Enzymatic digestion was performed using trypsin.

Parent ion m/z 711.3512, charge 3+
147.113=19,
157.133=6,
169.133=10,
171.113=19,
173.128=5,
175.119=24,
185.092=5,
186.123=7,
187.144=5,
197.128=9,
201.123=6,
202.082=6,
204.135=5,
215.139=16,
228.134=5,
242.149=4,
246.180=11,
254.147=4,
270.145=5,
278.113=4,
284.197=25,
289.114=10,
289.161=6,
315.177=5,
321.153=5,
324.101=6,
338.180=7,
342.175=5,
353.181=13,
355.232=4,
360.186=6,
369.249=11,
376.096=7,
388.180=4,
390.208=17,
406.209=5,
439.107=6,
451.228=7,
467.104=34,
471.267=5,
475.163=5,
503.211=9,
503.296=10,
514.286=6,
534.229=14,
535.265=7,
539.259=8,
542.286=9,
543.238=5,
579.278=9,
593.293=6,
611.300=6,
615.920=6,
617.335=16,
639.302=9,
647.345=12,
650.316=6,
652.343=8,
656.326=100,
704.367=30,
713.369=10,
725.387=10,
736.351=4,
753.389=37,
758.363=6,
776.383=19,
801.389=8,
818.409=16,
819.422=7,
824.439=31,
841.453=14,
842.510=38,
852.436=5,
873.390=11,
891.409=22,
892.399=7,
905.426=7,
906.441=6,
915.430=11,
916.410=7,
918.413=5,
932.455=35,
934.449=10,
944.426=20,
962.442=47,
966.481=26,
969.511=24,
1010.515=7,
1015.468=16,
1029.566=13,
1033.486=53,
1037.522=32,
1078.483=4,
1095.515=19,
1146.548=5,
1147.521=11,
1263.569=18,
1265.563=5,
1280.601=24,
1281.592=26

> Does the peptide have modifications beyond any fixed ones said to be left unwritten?
No reportable modification.

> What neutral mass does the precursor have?
The value is 2131.032 Da, the product of (m/z − 1.00728) and 3.

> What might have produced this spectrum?
LGPHHNPVGGAYNNSNLTNR
How sure: 99%
Close rivals: nothing close

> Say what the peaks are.
b2 (171.113), y1 (175.119), internal PVG (254.147), y2 (289.161), y3 (390.208), y4 (503.296), a5 (514.286), y9-H2O++ (539.259), b5 (542.286), y5 (617.335), b6-NH3 (639.302), b6 (656.326), y6 (704.367), a7 (725.387), b7-NH3 (736.351), b7 (753.389), b15++ (758.363), y7-NH3 (801.389), y7 (818.409), b8 (852.436), y8-NH3 (915.430), y8 (932.455), b10 (966.481), b11 (1037.522), y9-NH3 (1078.483), y9 (1095.515), y12-NH3 (1263.569), y12 (1280.601)

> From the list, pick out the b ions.
b2, b5, b6, b7, b8, b10, b11 and b15.

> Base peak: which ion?
It is b6 at m/z 656.326: the first 6 residues (LGPHHN), charge 1+.

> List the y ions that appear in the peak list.
y1, y2, y3, y4, y5, y6, y7, y8, y9 and y12.